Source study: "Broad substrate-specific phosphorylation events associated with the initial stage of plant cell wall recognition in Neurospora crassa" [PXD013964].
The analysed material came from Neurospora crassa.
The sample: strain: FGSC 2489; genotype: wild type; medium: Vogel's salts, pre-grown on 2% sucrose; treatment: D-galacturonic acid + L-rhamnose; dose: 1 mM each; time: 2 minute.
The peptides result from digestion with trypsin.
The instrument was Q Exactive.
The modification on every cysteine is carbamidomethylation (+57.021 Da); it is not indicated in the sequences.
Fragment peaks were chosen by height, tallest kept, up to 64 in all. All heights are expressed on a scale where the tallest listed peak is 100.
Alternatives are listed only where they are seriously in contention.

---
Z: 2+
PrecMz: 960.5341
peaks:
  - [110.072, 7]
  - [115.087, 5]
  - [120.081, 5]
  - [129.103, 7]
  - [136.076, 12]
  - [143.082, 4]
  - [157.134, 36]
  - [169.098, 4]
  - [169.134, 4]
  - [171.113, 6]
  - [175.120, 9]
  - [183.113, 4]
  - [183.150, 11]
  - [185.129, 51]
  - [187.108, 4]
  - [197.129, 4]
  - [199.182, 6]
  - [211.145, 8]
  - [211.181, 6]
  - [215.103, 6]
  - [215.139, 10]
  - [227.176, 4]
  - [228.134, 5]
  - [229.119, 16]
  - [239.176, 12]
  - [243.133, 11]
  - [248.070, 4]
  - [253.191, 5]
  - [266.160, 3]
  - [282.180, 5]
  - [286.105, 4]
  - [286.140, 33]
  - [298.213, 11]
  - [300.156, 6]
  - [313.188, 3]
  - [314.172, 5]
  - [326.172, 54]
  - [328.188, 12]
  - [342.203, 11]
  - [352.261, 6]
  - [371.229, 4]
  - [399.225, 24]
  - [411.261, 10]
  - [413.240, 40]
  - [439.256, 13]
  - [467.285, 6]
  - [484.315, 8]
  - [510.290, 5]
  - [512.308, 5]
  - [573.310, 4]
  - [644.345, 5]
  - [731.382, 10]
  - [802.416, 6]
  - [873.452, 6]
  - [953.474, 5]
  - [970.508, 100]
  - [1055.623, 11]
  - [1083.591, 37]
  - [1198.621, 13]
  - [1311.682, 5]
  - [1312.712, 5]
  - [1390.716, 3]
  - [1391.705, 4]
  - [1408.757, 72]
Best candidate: ALIDVPLDLPAASAANGGVR (confidence 0.99)
Mods: none | Chemical formula: C84H142N24O27 | Monoisotopic mass: 1919.0476 Da | Intensity explained: 72% | Backbone bonds with an ion: 13 of 19 | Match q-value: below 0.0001 | Taxon: Neurospora crassa | Measured neutral mass: 1919.054 Da
Annotated peaks:
internal-AA-CO: 115.087
internal-AA: 143.082
a2: 157.134
internal-PA: 169.098
internal-VP-CO: 169.134
y1: 175.120
internal-PL-CO: 183.150
b2: 185.129
internal-DV-CO: 187.108
internal-VP: 197.129
internal-LI-CO: 199.182
internal-PL: 211.145
internal-DV: 215.103
internal-LI: 227.176
internal-ID: 229.119
internal-LPA: 282.180
b3: 298.213
internal-PLD: 326.172
internal-IDV: 328.188
internal-LID: 342.203
b4: 413.240
internal-PLDL: 439.256
a5: 484.315
b5: 512.308
y6: 573.310
y7: 644.345
y8: 731.382
y9: 802.416
y10: 873.452
y11-NH3: 953.474
y11: 970.508
y12: 1083.591
y13: 1198.621
y15: 1408.757